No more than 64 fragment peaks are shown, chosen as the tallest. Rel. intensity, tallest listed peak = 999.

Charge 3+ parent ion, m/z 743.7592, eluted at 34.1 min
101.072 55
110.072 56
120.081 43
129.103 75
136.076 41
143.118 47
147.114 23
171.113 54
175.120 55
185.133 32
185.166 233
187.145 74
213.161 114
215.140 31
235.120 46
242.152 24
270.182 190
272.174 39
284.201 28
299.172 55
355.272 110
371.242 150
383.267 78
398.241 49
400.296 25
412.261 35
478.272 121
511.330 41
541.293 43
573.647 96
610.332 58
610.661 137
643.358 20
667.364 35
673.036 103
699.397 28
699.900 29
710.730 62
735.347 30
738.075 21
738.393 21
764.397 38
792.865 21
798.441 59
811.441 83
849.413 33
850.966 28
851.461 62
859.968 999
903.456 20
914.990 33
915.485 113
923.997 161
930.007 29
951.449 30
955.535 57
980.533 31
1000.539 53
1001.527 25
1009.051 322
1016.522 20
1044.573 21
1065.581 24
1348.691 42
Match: VIGLQPHSLLTDALERDVPR
Confidence in the match: 0.99
Also possible: none
Monoisotopic mass: 2228.2277 Da
Mass error: +12.6 ppm
Explained intensity: 78%
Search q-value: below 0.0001
Neutral mass: 2228.256 Da
Order not fixed by the main ion series: H7-S8, L9-D12, A13-D17
Assigned peaks: 859.97 y15++ | 1009.05 y18++ | 185.17 a2 | 270.18 b3 | 924.00 y16++ | 371.24 y3 | 478.27 y8++ | 213.16 b2 | 915.49 y16-NH3++ | 355.27 a4 | 673.04 y18+++ | 811.44 y14++ | 383.27 b4 | 187.15 int(LT-CO) | 851.46 y15-NH3++ | 710.73 y19+++ | 955.54 y8 | 110.07 imm H | 299.17 int(GLQ) | 101.07 imm Q | 175.12 y1 | 171.11 int(IG) | 1000.54 y18-NH3++ | 143.12 int(IG-CO) | 235.12 int(PH) | 511.33 b5 | 272.17 y2 | 412.26 int(IGLQ) | 914.99 y16-H2O++ | 980.53 y17++ | 215.14 int(LT) | 930.01 b17++ | 699.90 y12++ iso1 | 850.97 y15-H2O++ | 284.20 int(IGL) | 699.40 y12++ | 242.15 int(LQ) | 738.08 precursor-NH3+++

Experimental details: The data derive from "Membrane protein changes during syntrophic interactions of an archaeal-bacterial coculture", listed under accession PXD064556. The study's record names Nitratidesulfovibrio vulgaris str. Hildenborough and Methanococcus maripaludis S2. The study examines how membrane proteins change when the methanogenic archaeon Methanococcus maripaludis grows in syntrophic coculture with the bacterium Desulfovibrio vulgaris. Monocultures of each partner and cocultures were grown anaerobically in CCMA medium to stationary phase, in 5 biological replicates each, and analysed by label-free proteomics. Stationary-phase cells pelleted, washed, sonicated in Tris; 100 µg protein reduced, alkylated and trypsin-digested by protein aggregation capture; peptides analysed by EASY nanoLC1000 with Orbitrap Exploris 480 MS/MS, label-free. Conditions of this sample: material: whole cells; medium: CCMA medium, anaerobic, 37 °C; time: stationary phase. Peptides were generated by digestion with trypsin. Tandem mass spectra were obtained on Orbitrap Exploris 480 by means of HCD fragmentation.